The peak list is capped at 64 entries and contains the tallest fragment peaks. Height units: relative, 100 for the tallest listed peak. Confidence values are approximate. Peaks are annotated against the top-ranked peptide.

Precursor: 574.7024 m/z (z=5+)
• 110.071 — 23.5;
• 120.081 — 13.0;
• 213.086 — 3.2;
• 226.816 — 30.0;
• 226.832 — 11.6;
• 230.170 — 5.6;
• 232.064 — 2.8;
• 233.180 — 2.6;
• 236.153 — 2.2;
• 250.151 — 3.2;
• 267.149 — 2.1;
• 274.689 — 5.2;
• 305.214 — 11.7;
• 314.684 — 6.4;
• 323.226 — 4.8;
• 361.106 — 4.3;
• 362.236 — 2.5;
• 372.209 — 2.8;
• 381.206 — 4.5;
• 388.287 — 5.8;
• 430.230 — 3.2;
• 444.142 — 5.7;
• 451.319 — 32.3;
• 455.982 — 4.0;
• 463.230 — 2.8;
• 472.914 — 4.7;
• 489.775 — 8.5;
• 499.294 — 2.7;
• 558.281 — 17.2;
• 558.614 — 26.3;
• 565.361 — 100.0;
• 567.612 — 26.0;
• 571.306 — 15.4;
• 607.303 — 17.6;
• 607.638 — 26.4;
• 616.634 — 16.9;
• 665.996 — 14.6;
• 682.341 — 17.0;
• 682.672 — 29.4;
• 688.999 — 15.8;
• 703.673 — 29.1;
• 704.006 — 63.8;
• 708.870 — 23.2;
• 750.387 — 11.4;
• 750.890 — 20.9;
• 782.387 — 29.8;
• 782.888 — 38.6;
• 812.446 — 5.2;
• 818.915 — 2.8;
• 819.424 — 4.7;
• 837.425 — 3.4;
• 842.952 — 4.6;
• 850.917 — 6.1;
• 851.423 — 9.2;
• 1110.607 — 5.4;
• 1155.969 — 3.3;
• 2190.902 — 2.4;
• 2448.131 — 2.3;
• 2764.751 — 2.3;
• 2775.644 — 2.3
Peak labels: 451.319 y1 +K[TMTpro], 565.361 y2 +N, 362.236 b1 +[TMTpro]-G, 499.294 b2 +H, 250.151 b2²⁺, 489.775 b6²⁺, 571.306 b7²⁺ +Y, 381.206 b7³⁺, 430.230 b8³⁺ +F, 708.870 b10²⁺ +AG, 472.914 b10³⁺, 782.387 b11²⁺ +M[Oxidation], 850.917 b12²⁺ +H, 567.612 b12³⁺, 616.634 b13³⁺ +F, 703.673 b15³⁺ +FN, 110.071 immonium H, 120.081 immonium F, 305.214 intact tag, 704.006 b15³⁺ isotope, 782.888 b11²⁺ isotope, 851.423 b12²⁺ isotope
Ranking: {"[TMTpro]-GHPRPEYFAGM[Oxidation]HFFNPVNK[TMTpro]": "99%"}
Mods: a TMTpro tag on the N-terminus, oxidation on M11 and a TMTpro tag on K19; Chemical formula: C121[13C]14H195N31[15N]4O32S; Error: -0.8 ppm; Share of listed intensity explained: 58%; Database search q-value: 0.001; Protein match: enoyl-CoA hydratase (Bd1836, Q6MM12); Protein positions: 444-462; Taxon: Bdellovibrio bacteriovorus; Measured neutral mass: 2868.476 Da

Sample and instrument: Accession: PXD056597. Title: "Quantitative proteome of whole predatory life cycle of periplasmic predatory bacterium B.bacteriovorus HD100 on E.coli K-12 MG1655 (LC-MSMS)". organism=Bdellovibrio bacteriovorus HD100. Sample details: strain: HD100 and K-12 MG1655; material: cell pellet; genotype: wild type; medium: Ca/HEPES buffer. Protease used: trypsin. MS/MS acquired on Orbitrap Fusion Lumos.